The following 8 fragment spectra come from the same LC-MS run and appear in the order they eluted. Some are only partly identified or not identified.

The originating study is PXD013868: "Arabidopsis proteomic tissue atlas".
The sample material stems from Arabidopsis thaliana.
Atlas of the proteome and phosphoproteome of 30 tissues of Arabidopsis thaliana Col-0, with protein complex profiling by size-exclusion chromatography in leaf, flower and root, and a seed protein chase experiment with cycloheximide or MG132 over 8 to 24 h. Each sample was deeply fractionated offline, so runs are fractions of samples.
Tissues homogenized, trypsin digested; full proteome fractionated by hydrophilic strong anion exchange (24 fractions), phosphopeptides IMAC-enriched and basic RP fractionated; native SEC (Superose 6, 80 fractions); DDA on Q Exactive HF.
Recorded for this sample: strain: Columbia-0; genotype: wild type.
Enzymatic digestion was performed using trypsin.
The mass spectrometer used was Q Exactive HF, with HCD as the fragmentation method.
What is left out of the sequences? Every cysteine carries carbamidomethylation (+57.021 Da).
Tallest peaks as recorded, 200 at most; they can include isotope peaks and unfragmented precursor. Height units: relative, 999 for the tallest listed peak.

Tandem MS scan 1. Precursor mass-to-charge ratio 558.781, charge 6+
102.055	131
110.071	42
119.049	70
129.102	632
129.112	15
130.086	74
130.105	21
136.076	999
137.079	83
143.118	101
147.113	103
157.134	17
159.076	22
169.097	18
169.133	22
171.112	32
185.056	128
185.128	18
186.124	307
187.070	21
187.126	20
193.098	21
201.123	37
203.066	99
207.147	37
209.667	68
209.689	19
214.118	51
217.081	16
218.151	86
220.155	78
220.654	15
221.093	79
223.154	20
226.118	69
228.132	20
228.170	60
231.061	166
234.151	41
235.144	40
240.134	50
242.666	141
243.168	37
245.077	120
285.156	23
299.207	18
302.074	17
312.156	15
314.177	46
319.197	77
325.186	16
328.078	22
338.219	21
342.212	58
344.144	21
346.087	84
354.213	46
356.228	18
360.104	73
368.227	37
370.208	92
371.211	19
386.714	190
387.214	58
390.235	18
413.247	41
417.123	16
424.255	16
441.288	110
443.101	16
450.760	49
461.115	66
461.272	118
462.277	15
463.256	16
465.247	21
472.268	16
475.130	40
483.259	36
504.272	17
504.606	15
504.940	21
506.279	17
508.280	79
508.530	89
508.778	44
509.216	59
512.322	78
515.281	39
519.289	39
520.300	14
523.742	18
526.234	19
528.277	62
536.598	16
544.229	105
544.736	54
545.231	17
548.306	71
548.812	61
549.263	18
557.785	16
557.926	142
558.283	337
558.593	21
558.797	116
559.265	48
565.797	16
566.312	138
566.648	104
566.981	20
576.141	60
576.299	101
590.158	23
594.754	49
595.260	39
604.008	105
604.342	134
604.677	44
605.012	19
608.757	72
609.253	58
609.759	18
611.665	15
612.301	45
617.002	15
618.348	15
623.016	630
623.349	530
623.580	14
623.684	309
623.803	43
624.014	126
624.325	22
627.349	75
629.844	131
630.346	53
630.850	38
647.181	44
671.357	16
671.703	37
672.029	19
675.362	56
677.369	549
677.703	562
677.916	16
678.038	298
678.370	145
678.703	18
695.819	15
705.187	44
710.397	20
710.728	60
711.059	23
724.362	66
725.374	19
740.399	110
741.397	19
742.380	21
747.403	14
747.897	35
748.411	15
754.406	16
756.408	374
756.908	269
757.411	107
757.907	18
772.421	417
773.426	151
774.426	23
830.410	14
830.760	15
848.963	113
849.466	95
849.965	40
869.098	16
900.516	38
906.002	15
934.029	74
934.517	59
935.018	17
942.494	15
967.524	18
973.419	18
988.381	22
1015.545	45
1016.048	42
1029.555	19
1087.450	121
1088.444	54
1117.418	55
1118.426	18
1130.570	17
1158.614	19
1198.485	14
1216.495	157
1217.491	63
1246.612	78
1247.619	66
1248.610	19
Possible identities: {"VKNVADDDDDEVYGLGKPQKEEKPVDAATAK via the M+3 peak": "high, 99%"}
Molecular formula: C143H230N38O54 | Bonds covered: 24 of 30 | Stretches of unproven order: V1-K2, G16-K17, P18-K20
Fragment ions: y(1)+ (147.113), y(2)+ (218.151), y(3)+ (319.197), y(4)+ (390.235), y(5)+ (461.272), y(6)+ (576.299), y(7)+ (675.362), y(8)+ (772.421), y(8)++ (386.714), y(9)+ (900.516), y(9)++ (450.760), y(10)+ (1029.555), y(10)++ (515.281), y(11)+ (1158.614), y(14)++ (756.408), y(16)++ (848.963), y(16)+++ (566.312), y(17)+++ (604.008), y(18)++ (934.029), y(18)+++ (623.016), y(19)++ (1015.545), y(19)+++ (677.369), y(20)+++ (710.397), b(2)+ (228.170), b(3)+ (342.212), b(4)+ (441.288), b(5)+ (512.322), b(6)+ (627.349), b(6)++ (314.177), b(7)+ (742.380), b(10)+ (1087.450), b(10)++ (544.229), b(11)+ (1216.495), b(11)++ (608.757), y(1)-H2O+ (129.102), y(1)-NH3+ (130.086), y(2)-NH3+ (201.123), y(8)-H2O+ (754.406), y(10)-H2O++ (506.279), y(14)-H2O++ (747.403), y(14)-NH3++ (747.897), b(3)-NH3+ (325.186), b(4)-NH3+ (424.255), b(7)-H2O+ (724.362), b(11)-H2O+ (1198.485), precursor^6 (558.283), internal-VA-CO (143.118), internal-AD-CO (159.076), internal-VA (171.112), internal-GK (186.124), internal-AD (187.070), internal-YG-CO (193.098), internal-DD-CO (203.066), internal-NV (214.118), internal-DE-CO (217.081), internal-YG (221.093), internal-PQ (226.118), internal-GLG (228.132), internal-DD (231.061), internal-DE (245.077), internal-NVA (285.156), internal-LGK (299.207), internal-PVD (312.156), internal-DEV (344.144), internal-DDD (346.087), internal-KPQ (354.213), internal-GLGK (356.228), internal-DDE (360.104), internal-ADDD (417.123), internal-DDDD (461.115), internal-DDDE (475.130), internal-PQKE (483.259), internal-PQKEE (612.301), internal-PQKEEK (740.399), imm. E (102.055), imm. Y (136.076), y(1)-H2O+ iso1 (130.105), imm. Y iso1 (137.079), internal-GK iso1 (187.126), y(8)++ iso1 (387.214), y(5)+ iso1 (462.277), y(16)+++ iso1 (566.648), y(16)+++ iso2 (566.981), y(17)+++ iso1 (604.342), y(17)+++ iso2 (604.677), y(17)+++ iso3 (605.012), y(18)+++ iso1 (623.349), y(18)+++ iso2 (623.684), y(18)+++ iso3 (624.014), y(19)+++ iso1 (677.703), y(19)+++ iso2 (678.038), y(19)+++ iso3 (678.370), y(20)+++ iso1 (710.728), y(20)+++ iso2 (711.059), internal-PQKEEK iso1 (741.397), y(14)++ iso1 (756.908), y(14)++ iso2 (757.411), y(14)++ iso3 (757.907), y(8)+ iso1 (773.426), y(8)+ iso2 (774.426), y(16)++ iso1 (849.466), y(16)++ iso2 (849.965), y(19)++ iso1 (1016.048), b(11)+ iso1 (1217.491)

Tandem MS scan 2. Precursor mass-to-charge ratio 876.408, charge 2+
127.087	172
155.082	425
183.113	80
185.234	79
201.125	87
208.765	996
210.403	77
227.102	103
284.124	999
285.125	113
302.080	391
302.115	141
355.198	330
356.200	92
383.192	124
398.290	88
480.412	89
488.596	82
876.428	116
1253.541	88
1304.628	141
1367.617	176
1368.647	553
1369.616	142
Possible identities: {"GPEVPNEQLFETM(+15.99)DK via the M+2 peak": "low, 60%"}
Fragment ions: y(11)+ (1367.617), b(2)+ (155.082), b(3)+ (284.124), b(4)+ (383.192), y(10)-NH3+ (1253.541), a(2)+ (127.087), a(4)+ (355.198), b(3)+ iso1 (285.125), a(4)+ iso1 (356.200)

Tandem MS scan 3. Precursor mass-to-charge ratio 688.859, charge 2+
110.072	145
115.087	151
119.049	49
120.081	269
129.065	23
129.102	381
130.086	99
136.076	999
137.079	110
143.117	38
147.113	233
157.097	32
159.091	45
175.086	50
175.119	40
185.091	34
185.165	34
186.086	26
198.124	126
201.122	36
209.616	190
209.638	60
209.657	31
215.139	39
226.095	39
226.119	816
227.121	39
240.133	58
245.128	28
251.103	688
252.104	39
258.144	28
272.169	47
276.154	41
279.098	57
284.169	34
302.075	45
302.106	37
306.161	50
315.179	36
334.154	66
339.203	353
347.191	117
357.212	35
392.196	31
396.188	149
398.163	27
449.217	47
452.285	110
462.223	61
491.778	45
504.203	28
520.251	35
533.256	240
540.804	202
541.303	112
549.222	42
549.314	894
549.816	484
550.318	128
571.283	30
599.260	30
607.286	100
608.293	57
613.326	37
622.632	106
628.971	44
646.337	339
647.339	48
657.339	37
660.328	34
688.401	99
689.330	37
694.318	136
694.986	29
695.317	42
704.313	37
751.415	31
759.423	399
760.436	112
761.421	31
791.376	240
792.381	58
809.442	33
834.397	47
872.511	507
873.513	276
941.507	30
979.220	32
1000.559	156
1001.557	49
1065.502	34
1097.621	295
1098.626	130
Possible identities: {"DYPQLLIADAEK via the M+1 peak": "high, 99%"}
Molecular formula: C62H98N14O21 | Bonds covered: 10 of 11 | Stretches of unproven order: D1-Y2
Fragment ions: y(1)+ (147.113), y(2)+ (276.154), y(3)+ (347.191), y(4)+ (462.223), y(5)+ (533.256), y(6)+ (646.337), y(7)+ (759.423), y(8)+ (872.511), y(9)+ (1000.559), y(10)+ (1097.621), y(10)++ (549.314), b(2)+ (279.098), b(4)+ (504.203), y(1)-H2O+ (129.102), y(1)-NH3+ (130.086), y(2)-H2O+ (258.144), y(9)-H2O++ (491.778), y(10)-NH3++ (540.804), a(2)+ (251.103), internal-PQ-CO (198.124), internal-PQ (226.119), internal-PQL (339.203), internal-PQLL (452.285), imm. Y (136.076), imm. Y iso1 (137.079), internal-PQ iso1 (227.121), a(2)+ iso1 (252.104), y(10)-NH3++ iso1 (541.303), y(10)++ iso1 (549.816), y(10)++ iso2 (550.318), y(6)+ iso1 (647.339), y(8)+ iso1 (873.513), y(9)+ iso1 (1001.557), y(10)+ iso1 (1098.626)

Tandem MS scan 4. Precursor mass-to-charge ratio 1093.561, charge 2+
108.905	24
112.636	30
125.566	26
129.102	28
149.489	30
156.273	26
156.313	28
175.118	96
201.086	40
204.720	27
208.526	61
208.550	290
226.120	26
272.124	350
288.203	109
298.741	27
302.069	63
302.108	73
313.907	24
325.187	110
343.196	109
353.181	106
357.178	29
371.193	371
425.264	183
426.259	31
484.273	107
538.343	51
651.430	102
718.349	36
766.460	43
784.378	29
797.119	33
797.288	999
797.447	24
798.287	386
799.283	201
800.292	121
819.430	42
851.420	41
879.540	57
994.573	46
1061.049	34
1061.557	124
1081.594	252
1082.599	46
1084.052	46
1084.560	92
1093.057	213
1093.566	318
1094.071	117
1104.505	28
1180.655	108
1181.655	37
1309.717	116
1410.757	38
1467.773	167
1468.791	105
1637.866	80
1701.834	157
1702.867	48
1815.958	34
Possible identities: {"EAAVISM(+15.99)GTEVSDLDLLHIR via the M+1 peak": "high, 99%"}
Molecular formula: C93H157N25O33S | Bonds covered: 17 of 19 | Stretches of unproven order: E1-A2, S6-M7
Fragment ions: y(1)+ (175.118), y(2)+ (288.203), y(3)+ (425.264), y(4)+ (538.343), y(5)+ (651.430), y(6)+ (766.460), y(7)+ (879.540), y(8)+ (994.573), y(9)+ (1081.594), y(10)+ (1180.655), y(11)+ (1309.717), y(12)+ (1410.757), y(13)+ (1467.773), y(15)+ (1701.834), y(15)++ (851.420), b(2)+ (201.086), b(3)+ (272.124), b(4)+ (371.193), b(5)+ (484.273), b(7)+ (718.349), b(11)+ (1104.505), y(15)-CH4SO++ (819.430), b(4)-H2O+ (353.181), a(4)+ (343.196), precursor-H2O++ (1084.052), precursor-NH3++ (1084.560), precursor++ (1093.057), y(9)+ iso1 (1082.599), precursor++ iso1 (1093.566), precursor++ iso2 (1094.071), y(10)+ iso1 (1181.655)

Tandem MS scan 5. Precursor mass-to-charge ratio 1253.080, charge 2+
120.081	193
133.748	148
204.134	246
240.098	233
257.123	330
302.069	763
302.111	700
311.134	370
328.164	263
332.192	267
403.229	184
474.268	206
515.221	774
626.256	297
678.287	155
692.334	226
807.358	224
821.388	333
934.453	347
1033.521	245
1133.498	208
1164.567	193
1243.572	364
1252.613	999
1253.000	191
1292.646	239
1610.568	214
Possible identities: {"QQAFGYSSEDVQMVIESMAAQGK via the M+1 peak": "high, 99%"}
Molecular formula: C106H166N28O38S2 | Bonds covered: 12 of 22 | Stretches of unproven order: F4-V11, S17-M18, G22-K23
Fragment ions: y(2)+ (204.134), y(3)+ (332.192), y(4)+ (403.229), y(5)+ (474.268), y(7)+ (692.334), y(8)+ (821.388), y(9)+ (934.453), y(10)+ (1033.521), y(11)+ (1164.567), y(12)+ (1292.646), b(2)+ (257.123), b(3)+ (328.164), b(2)-NH3+ (240.098), b(3)-NH3+ (311.134), b(5)-NH3+ (515.221), b(6)-NH3+ (678.287), precursor-H2O++ (1243.572), imm. F (120.081)

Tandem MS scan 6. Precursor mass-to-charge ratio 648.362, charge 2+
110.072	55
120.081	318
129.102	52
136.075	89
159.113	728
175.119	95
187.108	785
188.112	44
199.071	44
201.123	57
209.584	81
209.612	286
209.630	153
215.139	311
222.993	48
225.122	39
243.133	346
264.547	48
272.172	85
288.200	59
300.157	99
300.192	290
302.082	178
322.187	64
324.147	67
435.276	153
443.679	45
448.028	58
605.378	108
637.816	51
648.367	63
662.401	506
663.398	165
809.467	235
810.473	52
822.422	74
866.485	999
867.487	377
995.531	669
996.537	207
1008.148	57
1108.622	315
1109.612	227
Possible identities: {"SVLEGFGGILFR via the M+1 peak": "high, 99%"}
Molecular formula: C61H95N15O16 | Bonds covered: 9 of 11 | Stretches of unproven order: S1-V2, G8-I9
Fragment ions: y(1)+ (175.119), y(2)+ (322.187), y(3)+ (435.276), y(5)+ (605.378), y(6)+ (662.401), y(7)+ (809.467), y(8)+ (866.485), y(9)+ (995.531), y(10)+ (1108.622), b(2)+ (187.108), b(3)+ (300.192), a(2)+ (159.113), internal-LE-CO (215.139), internal-LE-H2O (225.122), internal-LE (243.133), internal-LEG (300.157), imm. F (120.081), b(2)+ iso1 (188.112), y(7)+ iso1 (810.473), y(8)+ iso1 (867.487), y(9)+ iso1 (996.537)

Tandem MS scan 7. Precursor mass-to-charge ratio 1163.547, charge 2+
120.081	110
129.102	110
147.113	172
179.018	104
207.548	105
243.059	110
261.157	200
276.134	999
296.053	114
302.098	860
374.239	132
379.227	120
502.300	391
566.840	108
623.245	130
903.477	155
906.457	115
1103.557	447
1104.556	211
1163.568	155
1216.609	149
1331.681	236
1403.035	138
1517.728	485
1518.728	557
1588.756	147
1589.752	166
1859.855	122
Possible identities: {"GFAISEMAGEDIAECLQGALNK via the M+2 peak": "fairly high, 90%"}
Molecular formula: C98H158N26O35S2 | Bonds covered: 10 of 21 | Stretches of unproven order: G1-A3, I4-M7, G9-E10, D11-I12, A13-E14, C15-Q17, G18-A19
Fragment ions: y(1)+ (147.113), y(2)+ (261.157), y(3)+ (374.239), y(5)+ (502.300), y(8)+ (903.477), y(10)+ (1103.557), y(12)+ (1331.681), y(14)+ (1517.728), y(15)+ (1588.756), b(3)+ (276.134), y(1)-H2O+ (129.102), internal-GED (302.098), imm. F (120.081), y(10)+ iso1 (1104.556), y(14)+ iso1 (1518.728), y(15)+ iso1 (1589.752)

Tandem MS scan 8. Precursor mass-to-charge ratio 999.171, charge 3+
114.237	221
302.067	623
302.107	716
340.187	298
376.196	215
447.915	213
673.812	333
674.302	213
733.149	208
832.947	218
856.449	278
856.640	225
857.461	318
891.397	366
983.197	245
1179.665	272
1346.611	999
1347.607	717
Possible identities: {"VSEGELQIPLPLELEPMNIDNQASGSGR via the M+2 peak": "low, 60%"}
Fragment ions: y(4)+ (376.196), y(9)+ (891.397), y(13)+ (1346.611), y(13)++ (673.812), b(8)+ (856.449), internal-PLE (340.187), y(13)+ iso1 (1347.607)